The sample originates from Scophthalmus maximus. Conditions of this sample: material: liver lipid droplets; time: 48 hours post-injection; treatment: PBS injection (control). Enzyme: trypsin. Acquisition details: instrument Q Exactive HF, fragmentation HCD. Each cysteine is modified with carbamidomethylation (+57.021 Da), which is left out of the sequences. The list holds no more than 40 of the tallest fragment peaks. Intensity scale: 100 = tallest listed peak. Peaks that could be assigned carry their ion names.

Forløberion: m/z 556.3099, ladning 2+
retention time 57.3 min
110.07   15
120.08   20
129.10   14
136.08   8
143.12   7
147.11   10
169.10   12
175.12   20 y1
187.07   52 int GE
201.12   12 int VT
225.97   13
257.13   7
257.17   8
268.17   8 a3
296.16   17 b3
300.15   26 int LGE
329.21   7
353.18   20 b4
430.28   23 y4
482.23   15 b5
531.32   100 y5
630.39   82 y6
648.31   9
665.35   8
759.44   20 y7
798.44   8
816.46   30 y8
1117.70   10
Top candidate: (-17.03)-QALGEVTAALR (confidence 99%)
Formula: C48H82N14O16
Monoisotopic mass: 1110.6033 Da
Mass error: +1.7 ppm
Matched intensity: 73%
Observed mass: 1110.605 Da